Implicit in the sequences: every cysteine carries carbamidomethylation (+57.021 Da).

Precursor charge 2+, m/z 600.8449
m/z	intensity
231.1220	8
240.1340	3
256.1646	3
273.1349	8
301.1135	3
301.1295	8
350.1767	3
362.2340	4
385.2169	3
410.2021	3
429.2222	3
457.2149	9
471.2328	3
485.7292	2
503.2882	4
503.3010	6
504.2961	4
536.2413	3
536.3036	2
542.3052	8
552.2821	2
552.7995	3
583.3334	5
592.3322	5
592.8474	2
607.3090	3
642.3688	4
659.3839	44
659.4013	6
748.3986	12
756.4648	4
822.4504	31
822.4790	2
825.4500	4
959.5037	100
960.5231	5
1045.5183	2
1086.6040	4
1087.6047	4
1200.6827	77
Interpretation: LKHYGVTNLR
Conf.: 99%
Modifications: none | Precursor error: -1.9 ppm | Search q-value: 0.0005 | Protein match: Uracil phosphoribosyltransferase (upp, B8GYP3) | Organism: Caulobacter vibrioides | Measured neutral mass: 1199.675 Da
Interpreted peaks: internal HY-CO at 273.13, internal HY at 301.13, y3-NH3 at 385.22, internal KHY at 429.22, y4 at 503.29, b4 at 542.31, prec-NH3++ at 592.33, y6-NH3 at 642.37, y6 at 659.38, y7 at 822.45, y8 at 959.50, y9 at 1087.60, prec at 1200.68

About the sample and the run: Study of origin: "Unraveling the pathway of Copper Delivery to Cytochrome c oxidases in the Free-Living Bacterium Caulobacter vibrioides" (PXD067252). Sample from Caulobacter vibrioides NA1000. Conditions of this sample: strain: NA1000; material: whole cells. Digestion was done with trypsin. Measured on timsTOF Pro.